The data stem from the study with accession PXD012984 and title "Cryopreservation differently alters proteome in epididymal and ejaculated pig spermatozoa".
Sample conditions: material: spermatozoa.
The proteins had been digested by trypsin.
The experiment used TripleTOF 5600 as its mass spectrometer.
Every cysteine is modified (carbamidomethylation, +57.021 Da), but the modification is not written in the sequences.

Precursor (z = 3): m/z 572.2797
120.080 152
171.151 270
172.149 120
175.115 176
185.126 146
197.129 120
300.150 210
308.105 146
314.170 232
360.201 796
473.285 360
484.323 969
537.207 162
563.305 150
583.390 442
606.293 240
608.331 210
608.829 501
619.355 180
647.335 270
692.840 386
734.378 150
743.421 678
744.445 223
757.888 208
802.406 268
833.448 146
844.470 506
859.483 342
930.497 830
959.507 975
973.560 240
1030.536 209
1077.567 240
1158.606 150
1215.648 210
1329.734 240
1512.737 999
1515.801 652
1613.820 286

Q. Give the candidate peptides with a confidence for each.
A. TTGAFCFPVDSQTRK (near certain)

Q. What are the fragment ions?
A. 619.355: y5+ | 734.378: y6+ | 833.448: y7+ | 930.497: y8+ | 1077.567: y9+ | 692.840: y11++ | 1512.737: y13+ | 120.080: immonium F

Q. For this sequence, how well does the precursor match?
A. The mass error is +1.6 ppm, as the calculated m/z is 572.2788.

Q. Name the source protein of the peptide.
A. Polycystin family receptor for egg jelly (A0A8D0Z542), residues 981 to 995; number of other genes with the same peptide: 8.

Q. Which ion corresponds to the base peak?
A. The m/z 1512.737 peak is y13+, meaning the last 13 residues (GAFCFPVDSQTRK), charge 1+.